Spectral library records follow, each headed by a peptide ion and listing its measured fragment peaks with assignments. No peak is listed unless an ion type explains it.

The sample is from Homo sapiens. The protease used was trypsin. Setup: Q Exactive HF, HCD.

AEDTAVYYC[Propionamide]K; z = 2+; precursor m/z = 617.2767
88.039 4 D immonium
102.055 31 E immonium
129.102 32 y1-H2O
130.086 9 y1-NH3
136.075 20 Y immonium
143.118 30 int. AV-CO
147.112 17 y1
171.113 10 int. AV
173.092 100 a2
189.087 5 int. DT-CO
199.071 12 int. DT-H2O
201.087 63 b2
217.081 13 int. DT
227.066 12 int. ED-H2O
245.076 10 int. ED
288.118 9 a3
316.115 12 b3
321.159 24 y2
327.132 5 int. YY
334.175 4 int. AVY
387.186 11 int. DTAV
399.149 12 b4-H2O
417.162 9 b4
484.221 31 y3
647.285 39 y4
746.354 29 y5
817.388 21 y6
918.431 10 y7
1033.467 26 y8
Chance of being right: 99%

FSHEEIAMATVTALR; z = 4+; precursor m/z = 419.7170
120.081 23 F immonium
145.097 8 int. AT-CO
155.081 2 int. AT-H2O
158.091 7 y1-NH3
173.091 8 int. AT
173.127 5 int. TV-CO
175.089 6 int. AM-CO
175.118 27 y1
201.122 2 int. TV
203.084 5 int. AM
225.097 5 int. SH
230.647 2 y4++
267.107 2 int. HE
271.175 11 y2-NH3
288.202 18 y2
342.214 2 y3-NH3
359.239 35 y3
372.167 6 b3
407.687 2 b7++
442.277 2 y4-H2O
460.286 100 y4
483.183 4 int. SHEE
501.209 8 b4
559.355 19 y5
602.253 2 a5
630.249 20 b5
642.394 5 y6-H2O
660.397 2 y6
713.427 5 y7-H2O
715.336 4 a6
725.314 2 b6-H2O
743.331 16 b6
786.370 2 a7
796.360 2 b7-H2O
814.370 41 b7
945.406 12 b8
1016.441 5 b9
Chance of being right: 99%